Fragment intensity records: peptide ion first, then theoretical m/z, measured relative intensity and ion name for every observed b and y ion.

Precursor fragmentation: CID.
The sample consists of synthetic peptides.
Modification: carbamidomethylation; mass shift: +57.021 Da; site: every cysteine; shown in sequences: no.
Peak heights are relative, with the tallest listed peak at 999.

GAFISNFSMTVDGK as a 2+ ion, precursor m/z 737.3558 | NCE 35
    [276.1343]=146 (b3)
    [319.1612]=237 (y3)
    [369.1786]=1 (y7 2+)
    [389.2183]=146 (b4)
    [418.2296]=122 (y4)
    [442.7128]=12 (y8 2+)
    [476.2504]=98 (b5)
    [519.2773]=298 (y5)
    [543.2502]=5 (y10 2+)
    [590.2933]=65 (b6)
    [599.7922]=80 (y11 2+)
    [650.3178]=199 (y6)
    [673.3265]=297 (y12 2+)
    [708.8450]=20 (y13 2+)
    [824.3937]=47 (b8)
    [884.4182]=328 (y8)
    [955.4342]=85 (b9)
    [998.4612]=383 (y9)
    [1056.4819]=84 (b10)
    [1085.4932]=999 (y10)
    [1155.5503]=130 (b11)
    [1198.5773]=205 (y11)
    [1270.5773]=125 (b12)
    [1327.5988]=18 (b13)
    [1345.6456]=7 (y12)

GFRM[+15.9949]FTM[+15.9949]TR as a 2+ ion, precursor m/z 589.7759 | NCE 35
    [175.1190]=273 (y1)
    [205.0972]=79 (b2)
    [276.1666]=429 (y2)
    [328.1547]=162 (b5 2+)
    [336.1627]=16 (y5 2+)
    [361.1983]=603 (b3)
    [409.6804]=190 (y6 2+)
    [423.2020]=344 (y3)
    [452.1962]=195 (b7 2+)
    [502.7201]=198 (b8 2+)
    [508.2337]=687 (b4)
    [524.2497]=999 (y4)
    [655.3021]=209 (b5)
    [671.3181]=437 (y5)
    [756.3497]=388 (b6)
    [818.3535]=575 (y6)
    [903.3851]=372 (b7)
    [974.4547]=25 (y7)
    [1004.4329]=363 (b8)

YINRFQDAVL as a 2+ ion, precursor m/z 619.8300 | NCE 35
    [231.1703]=38 (y2)
    [277.1547]=10 (b2)
    [302.2074]=3 (y3)
    [391.1976]=10 (b3)
    [411.7165]=3 (b6 2+)
    [417.2344]=11 (y4)
    [469.2299]=16 (b7 2+)
    [481.7563]=7 (y8 2+)
    [504.7485]=306 (b8 2+)
    [538.2984]=3 (y9 2+)
    [547.2987]=37 (b4)
    [554.2827]=999 (b9 2+)
    [692.3614]=11 (y6)
    [694.3671]=20 (b5)
    [822.4257]=87 (b6)
    [848.4625]=4 (y7)
    [937.4526]=29 (b7)
    [962.5054]=32 (y8)
    [1008.4897]=174 (b8)
    [1075.5895]=1 (y9)
    [1107.5582]=46 (b9)

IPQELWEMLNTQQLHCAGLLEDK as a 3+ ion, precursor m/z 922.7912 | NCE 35
    [262.1397]=7 (y2)
    [339.2027]=18 (b3)
    [373.2082]=22 (y7 2+)
    [391.1823]=17 (y3)
    [453.2235]=4 (y8 2+)
    [468.2453]=143 (b4)
    [504.2664]=58 (y4)
    [521.7529]=25 (y9 2+)
    [578.2950]=34 (y10 2+)
    [581.3293]=102 (b5)
    [617.3505]=26 (y5)
    [642.3243]=20 (y11 2+)
    [674.3719]=81 (y6)
    [706.3536]=11 (y12 2+)
    [745.4091]=85 (y7)
    [756.8774]=95 (y13 2+)
    [767.4086]=64 (b6)
    [813.8989]=276 (y14 2+)
    [870.4409]=117 (y15 2+)
    [896.4512]=90 (b7)
    [905.4397]=220 (y8)
    [931.4669]=24 (b15 2+)
    [935.9611]=238 (y16 2+)
    [1000.4824]=413 (y17 2+)
    [1011.4822]=51 (b16 2+)
    [1027.4917]=79 (b8)
    [1042.4987]=183 (y9)
    [1047.0007]=23 (b17 2+)
    [1075.5115]=74 (b18 2+)
    [1093.5221]=999 (y18 2+)
    [1132.0536]=78 (b19 2+)
    [1140.5758]=50 (b9)
    [1150.0641]=437 (y19 2+)
    [1155.5826]=82 (y10)
    [1188.5956]=39 (b20 2+)
    [1214.5854]=461 (y20 2+)
    [1253.1168]=108 (b21 2+)
    [1254.6188]=83 (b10)
    [1278.6147]=342 (y21 2+)
    [1283.6412]=44 (y11)
    [1310.6304]=38 (b22 2+)
    [1327.1411]=87 (y22 2+)
    [1355.6664]=20 (b11)
    [1411.6998]=14 (y12)
    [1483.7250]=22 (b12)
    [1512.7476]=29 (y13)
    [1611.7836]=12 (b13)
    [1626.7904]=18 (y14)
    [1724.8677]=5 (b14)
    [1739.8745]=1 (y15)

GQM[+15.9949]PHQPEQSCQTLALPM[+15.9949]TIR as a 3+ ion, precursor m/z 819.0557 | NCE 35
    [284.1208]=4 (b5 2+)
    [288.2030]=8 (y2)
    [317.1731]=9 (y5 2+)
    [333.1227]=19 (b3)
    [348.1501]=3 (b6 2+)
    [389.2507]=30 (y3)
    [396.6765]=3 (b7 2+)
    [409.2336]=14 (y7 2+)
    [430.1755]=2 (b4)
    [461.1978]=17 (b8 2+)
    [516.2995]=12 (y9 2+)
    [525.2271]=20 (b9 2+)
    [536.2861]=36 (y4)
    [567.2344]=29 (b5)
    [580.3288]=16 (y10 2+)
    [633.3389]=999 (y5)
    [648.7584]=79 (b11 2+)
    [660.3441]=64 (y11 2+)
    [695.2930]=128 (b6)
    [703.8602]=53 (y12 2+)
    [712.7877]=150 (b12 2+)
    [746.4229]=509 (y6)
    [763.3116]=149 (b13 2+)
    [792.3458]=94 (b7)
    [832.4108]=11 (y14 2+)
    [855.3721]=328 (b15 2+)
    [880.9371]=137 (y15 2+)
    [911.9142]=838 (b16 2+)
    [921.3883]=45 (b8)
    [930.5441]=226 (y8)
    [944.9664]=47 (y16 2+)
    [960.4406]=15 (b17 2+)
    [1013.4958]=14 (y17 2+)
    [1031.5918]=188 (y9)
    [1049.4469]=51 (b9)
    [1062.0222]=130 (y18 2+)
    [1084.4821]=15 (b19 2+)
    [1135.5399]=45 (y19 2+)
    [1136.4789]=42 (b10)
    [1141.0242]=97 (b20 2+)
    [1159.6504]=73 (y10)
    [1199.5692]=12 (y20 2+)
    [1296.5095]=40 (b11)
    [1319.6810]=4 (y11)
    [1406.7130]=8 (y12)
    [1424.5681]=7 (b12)
    [1638.7000]=5 (b14)
    [1760.8669]=5 (y15)
    [1822.8210]=5 (b16)

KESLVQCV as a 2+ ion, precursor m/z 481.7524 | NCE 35
    [229.6341]=2 (b4 2+)
    [258.1448]=45 (b2)
    [278.1169]=565 (y2)
    [279.1683]=47 (b5 2+)
    [343.1976]=78 (b6 2+)
    [345.1768]=35 (b3)
    [406.1755]=719 (y3)
    [423.2129]=515 (b7 2+)
    [458.2609]=353 (b4)
    [505.2439]=173 (y4)
    [557.3293]=999 (b5)
    [618.3279]=39 (y5)
    [685.3879]=709 (b6)
    [705.3600]=72 (y6)
    [834.4026]=4 (y7)
    [845.4186]=216 (b7)

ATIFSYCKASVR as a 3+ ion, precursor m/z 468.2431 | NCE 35
    [137.5973]=1 (y2 2+)
    [173.0921]=60 (b2)
    [175.1190]=7 (y1)
    [181.1133]=1 (y3 2+)
    [216.6319]=1 (y4 2+)
    [274.1874]=8 (y2)
    [280.6794]=26 (y5 2+)
    [286.1761]=14 (b3)
    [361.2194]=28 (y3)
    [432.2565]=22 (y4)
    [433.2445]=27 (b4)
    [442.2263]=55 (y7 2+)
    [485.7424]=141 (y8 2+)
    [486.2364]=141 (b8 2+)
    [520.2766]=8 (b5)
    [521.7549]=11 (b9 2+)
    [559.2766]=636 (y9 2+)
    [565.2710]=6 (b10 2+)
    [614.8052]=7 (b11 2+)
    [615.8186]=999 (y10 2+)
    [666.3425]=44 (y11 2+)
    [683.3399]=3 (b6)
    [720.3821]=4 (y6)
    [843.3705]=2 (b7)
    [883.4454]=1 (y7)
    [971.4655]=1 (b8)
    [1042.5027]=1 (b9)

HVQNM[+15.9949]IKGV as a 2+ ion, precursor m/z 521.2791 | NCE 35
    [175.1077]=28 (y2)
    [237.1346]=288 (b2)
    [240.1217]=5 (b4 2+)
    [282.1647]=2 (y5 2+)
    [303.2027]=201 (y3)
    [313.6394]=167 (b5 2+)
    [339.1862]=1 (y6 2+)
    [365.1932]=21 (b3)
    [370.1814]=9 (b6 2+)
    [403.2155]=10 (y7 2+)
    [416.2867]=59 (y4)
    [434.2289]=45 (b7 2+)
    [452.7497]=32 (y8 2+)
    [462.7396]=347 (b8 2+)
    [479.2361]=56 (b4)
    [563.3221]=22 (y5)
    [626.2715]=202 (b5)
    [677.3651]=76 (y6)
    [739.3556]=999 (b6)
    [805.4236]=405 (y7)
    [867.4506]=69 (b7)
    [904.4921]=113 (y8)
    [924.4720]=2 (b8)

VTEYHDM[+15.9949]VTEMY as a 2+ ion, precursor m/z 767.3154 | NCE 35
    [313.1216]=287 (y2)
    [330.1660]=17 (b3)
    [373.1612]=2 (b6 2+)
    [442.1642]=42 (y3)
    [446.6789]=4 (b7 2+)
    [493.2293]=8 (b4)
    [496.2131]=16 (b8 2+)
    [543.2119]=130 (y4)
    [546.7369]=49 (b9 2+)
    [602.7361]=154 (y9 2+)
    [611.2582]=871 (b10 2+)
    [630.2882]=140 (b5)
    [642.2803]=28 (y5)
    [676.7785]=999 (b11 2+)
    [717.7812]=16 (y11 2+)
    [745.3151]=53 (b6)
    [789.3157]=13 (y6)
    [892.3505]=129 (b7)
    [904.3427]=15 (y7)
    [991.4189]=476 (b8)
    [1041.4016]=25 (y8)
    [1092.4667]=226 (b9)
    [1204.4650]=53 (y9)
    [1221.5093]=707 (b10)
    [1333.5076]=30 (y10)
    [1352.5497]=117 (b11)
    [1434.5552]=2 (y11)

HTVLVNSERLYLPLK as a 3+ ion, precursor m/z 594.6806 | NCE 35
    [179.1284]=1 (y3 2+)
    [226.1368]=11 (b4 2+)
    [235.6705]=7 (y4 2+)
    [239.1139]=136 (b2)
    [260.1969]=19 (y2)
    [317.2021]=5 (y5 2+)
    [332.6925]=3 (b6 2+)
    [338.1823]=21 (b3)
    [357.2496]=245 (y3)
    [376.2085]=17 (b7 2+)
    [451.7947]=108 (y7 2+)
    [470.3337]=56 (y4)
    [516.3160]=32 (y8 2+)
    [518.7803]=45 (b9 2+)
    [550.3348]=45 (b5)
    [575.3224]=100 (b10 2+)
    [616.8535]=27 (y10 2+)
    [633.3970]=35 (y5)
    [656.8541]=214 (b11 2+)
    [664.3777]=23 (b6)
    [666.3877]=55 (y11 2+)
    [713.3961]=348 (b12 2+)
    [722.9297]=166 (y12 2+)
    [746.4811]=54 (y6)
    [751.4097]=14 (b7)
    [761.9225]=149 (b13 2+)
    [772.4639]=999 (y13 2+)
    [818.4645]=229 (b14 2+)
    [822.9878]=771 (y14 2+)
    [880.4523]=10 (b8)
    [902.5822]=9 (y7)
    [1031.6248]=6 (y8)
    [1036.5535]=2 (b9)
    [1118.6569]=5 (y9)
    [1149.6375]=4 (b10)
    [1232.6997]=7 (y10)
    [1312.7008]=13 (b11)
    [1425.7849]=14 (b12)
    [1444.8522]=1 (y12)
    [1522.8376]=1 (b13)

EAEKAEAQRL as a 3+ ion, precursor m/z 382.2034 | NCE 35
    [132.1019]=29 (y1)
    [201.0870]=100 (b2)
    [208.6344]=50 (y3 2+)
    [229.6159]=4 (b4 2+)
    [244.1530]=421 (y4 2+)
    [288.2030]=130 (y2)
    [308.6743]=90 (y5 2+)
    [330.1296]=22 (b3)
    [344.1928]=298 (y6 2+)
    [365.1743]=7 (b7 2+)
    [408.2403]=832 (y7 2+)
    [416.2616]=594 (y3)
    [429.2036]=1 (b8 2+)
    [458.2245]=11 (b4)
    [472.7616]=145 (y8 2+)
    [487.2987]=999 (y4)
    [508.2802]=25 (y9 2+)
    [529.2617]=5 (b5)
    [616.3413]=40 (y5)
    [687.3784]=2 (y6)
    [729.3414]=4 (b7)

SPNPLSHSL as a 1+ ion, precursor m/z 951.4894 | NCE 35
    [299.1350]=4 (b3)
    [356.1928]=78 (y3)
    [396.1878]=4 (b4)
    [443.2249]=56 (y4)
    [509.2718]=61 (b5)
    [556.3090]=33 (y5)
    [596.3038]=92 (b6)
    [653.3617]=999 (y6)
    [733.3628]=330 (b7)
    [767.4046]=354 (y7)
    [820.3948]=486 (b8)
    [864.4574]=12 (y8)

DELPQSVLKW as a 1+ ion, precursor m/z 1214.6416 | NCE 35
    [358.1609]=122 (b3)
    [446.2762]=145 (y3)
    [455.2137]=29 (b4)
    [545.3446]=118 (y4)
    [583.2722]=94 (b5)
    [632.3766]=290 (y5)
    [670.3043]=132 (b6)
    [760.4352]=21 (y6)
    [769.3727]=635 (b7)
    [857.4880]=999 (y7)
    [882.4567]=537 (b8)
    [970.5720]=386 (y8)
    [1010.5517]=108 (b9)
    [1099.6146]=144 (y9)

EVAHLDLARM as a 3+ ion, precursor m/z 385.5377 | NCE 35
    [150.0583]=42 (y1)
    [189.1019]=44 (y3 2+)
    [219.1108]=4 (b4 2+)
    [229.1183]=85 (b2)
    [245.6440]=379 (y4 2+)
    [300.1554]=11 (b3)
    [303.1574]=42 (y5 2+)
    [306.1594]=374 (y2)
    [359.6995]=85 (y6 2+)
    [377.1966]=999 (y3)
    [389.7083]=3 (b7 2+)
    [425.2269]=3 (b8 2+)
    [428.2289]=196 (y7 2+)
    [437.2143]=26 (b4)
    [463.7475]=282 (y8 2+)
    [490.2806]=466 (y4)
    [503.2774]=13 (b9 2+)
    [513.2817]=13 (y9 2+)
    [550.2984]=10 (b5)
    [605.3076]=30 (y5)
    [665.3253]=1 (b6)
    [718.3916]=2 (y6)
    [926.4877]=1 (y8)